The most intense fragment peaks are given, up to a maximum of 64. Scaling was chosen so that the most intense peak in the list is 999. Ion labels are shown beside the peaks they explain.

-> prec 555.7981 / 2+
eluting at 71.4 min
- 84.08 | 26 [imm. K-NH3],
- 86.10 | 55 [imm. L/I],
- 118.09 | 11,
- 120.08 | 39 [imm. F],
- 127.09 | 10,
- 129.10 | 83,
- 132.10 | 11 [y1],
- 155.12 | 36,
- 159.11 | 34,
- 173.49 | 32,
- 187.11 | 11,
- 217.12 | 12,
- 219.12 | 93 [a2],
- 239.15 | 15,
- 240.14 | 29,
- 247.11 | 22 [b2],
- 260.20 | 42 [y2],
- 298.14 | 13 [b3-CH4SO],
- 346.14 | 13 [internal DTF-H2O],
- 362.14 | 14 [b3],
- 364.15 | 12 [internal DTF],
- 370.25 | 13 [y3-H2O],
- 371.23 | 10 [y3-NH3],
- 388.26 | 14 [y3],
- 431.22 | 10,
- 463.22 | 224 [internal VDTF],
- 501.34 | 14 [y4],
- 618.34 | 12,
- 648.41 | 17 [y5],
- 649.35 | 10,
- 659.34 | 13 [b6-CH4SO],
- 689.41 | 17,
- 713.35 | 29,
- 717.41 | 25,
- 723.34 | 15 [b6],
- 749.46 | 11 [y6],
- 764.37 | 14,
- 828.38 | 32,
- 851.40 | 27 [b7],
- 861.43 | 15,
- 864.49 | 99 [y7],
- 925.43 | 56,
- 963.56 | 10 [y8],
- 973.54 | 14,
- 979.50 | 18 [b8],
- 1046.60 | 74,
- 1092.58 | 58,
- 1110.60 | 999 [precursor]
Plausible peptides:
1) M(+15.99)VDTFLQKL (prob. 99%)
Mods: oxidation on M1; Formula: C50H83N11O15S; Precursor mass error: +2.3 ppm; Bond coverage: 8 of 8; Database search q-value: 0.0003; Measured neutral mass: 1109.582 Da; Order not fixed by the main ion series: none

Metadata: The biological material was derived from Homo sapiens. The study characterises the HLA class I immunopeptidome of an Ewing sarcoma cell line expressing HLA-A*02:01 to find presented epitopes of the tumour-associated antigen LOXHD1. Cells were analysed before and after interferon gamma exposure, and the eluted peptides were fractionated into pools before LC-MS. Experimental condition: run type: fraction series; strain: SK-N-MC expressing HLA-A*02:01; material: cells; health: Ewing sarcoma; treatment: untreated; extract: HLA class I peptides (bb7.2 immunoprecipitation); fraction: 1. The peptides under study were measured in the absence of a protease digestion step. Recorded on Orbitrap Fusion.